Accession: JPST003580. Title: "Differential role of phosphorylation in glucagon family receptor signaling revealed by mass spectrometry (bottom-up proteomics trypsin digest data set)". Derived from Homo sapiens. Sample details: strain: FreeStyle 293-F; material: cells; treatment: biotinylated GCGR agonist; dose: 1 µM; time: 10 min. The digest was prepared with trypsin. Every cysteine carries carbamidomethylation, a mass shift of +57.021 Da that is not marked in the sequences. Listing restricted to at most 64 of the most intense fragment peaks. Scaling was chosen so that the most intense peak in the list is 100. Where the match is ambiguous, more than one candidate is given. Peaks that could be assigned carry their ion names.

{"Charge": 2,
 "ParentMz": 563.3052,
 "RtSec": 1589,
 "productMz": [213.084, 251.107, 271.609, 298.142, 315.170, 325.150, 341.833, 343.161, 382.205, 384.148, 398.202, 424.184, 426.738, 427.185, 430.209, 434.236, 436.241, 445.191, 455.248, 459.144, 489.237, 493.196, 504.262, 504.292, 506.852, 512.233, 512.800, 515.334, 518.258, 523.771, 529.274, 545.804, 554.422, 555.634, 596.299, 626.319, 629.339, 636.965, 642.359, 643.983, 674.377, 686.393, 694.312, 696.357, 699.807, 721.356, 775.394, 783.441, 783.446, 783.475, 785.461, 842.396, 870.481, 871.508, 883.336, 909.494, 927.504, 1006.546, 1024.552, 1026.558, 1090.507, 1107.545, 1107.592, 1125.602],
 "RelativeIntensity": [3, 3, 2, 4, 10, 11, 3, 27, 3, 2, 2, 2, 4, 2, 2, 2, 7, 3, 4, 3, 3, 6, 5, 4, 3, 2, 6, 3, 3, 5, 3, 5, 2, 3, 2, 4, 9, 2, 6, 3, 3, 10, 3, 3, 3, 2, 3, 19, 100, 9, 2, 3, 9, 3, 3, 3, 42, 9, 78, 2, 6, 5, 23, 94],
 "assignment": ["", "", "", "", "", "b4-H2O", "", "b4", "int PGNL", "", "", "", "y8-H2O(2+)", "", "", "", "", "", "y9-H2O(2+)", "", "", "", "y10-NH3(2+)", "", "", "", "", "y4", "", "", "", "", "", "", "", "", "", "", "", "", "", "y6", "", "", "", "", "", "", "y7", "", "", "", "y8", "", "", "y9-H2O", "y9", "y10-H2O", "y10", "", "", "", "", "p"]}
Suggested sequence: TPGSPGNLQVR
Conf.: 99%
Modifications: none
Chemical formula: C47H80N16O16
Precursor mass error: +1.8 ppm
Share of listed intensity explained: 65%
From protein: Glutaminyl-peptide cyclotransferase-like protein (QPCTL, Q9NXS2)
Location: 106-116
Taxon: Homo sapiens
Precursor neutral mass: 1124.596 Da